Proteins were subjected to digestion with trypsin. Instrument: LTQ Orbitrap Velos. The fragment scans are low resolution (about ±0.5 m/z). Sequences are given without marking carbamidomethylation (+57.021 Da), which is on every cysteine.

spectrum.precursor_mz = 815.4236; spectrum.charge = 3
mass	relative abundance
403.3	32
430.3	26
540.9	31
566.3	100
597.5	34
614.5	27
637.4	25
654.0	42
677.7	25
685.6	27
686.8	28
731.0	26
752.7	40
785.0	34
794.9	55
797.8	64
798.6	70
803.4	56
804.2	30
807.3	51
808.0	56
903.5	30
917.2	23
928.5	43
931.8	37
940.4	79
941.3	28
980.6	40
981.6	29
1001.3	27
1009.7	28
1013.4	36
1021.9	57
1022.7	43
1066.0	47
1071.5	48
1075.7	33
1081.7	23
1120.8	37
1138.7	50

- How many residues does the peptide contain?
  Number of residues: 23.

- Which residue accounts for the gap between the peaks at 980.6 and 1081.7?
  The separation is 101.1, consistent with threonine (T) at residue mass 101.0.

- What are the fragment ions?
  * 403.3 = y3 +VER
* 566.3 = y4 +Y
* 637.4 = y5 +A
* 980.6 = y9
* 1081.7 = y10 +T
* 1138.7 = y11 +G
* 540.9 = b10++
* 597.5 = b11++ +I
* 654.0 = b12++ +L
* 940.4 = b19++
* 1021.9 = b20++ +Y
* 1071.5 = b21++ +V

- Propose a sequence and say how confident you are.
  YHNPDVIAAVILGTGTNAAYVER (99%)

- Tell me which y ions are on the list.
  y3, y4, y5, y9, y10 and y11.

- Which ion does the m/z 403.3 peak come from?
  The ion observed at m/z 403.3 is y3. It represents the last 3 residues (VER), charge 1+.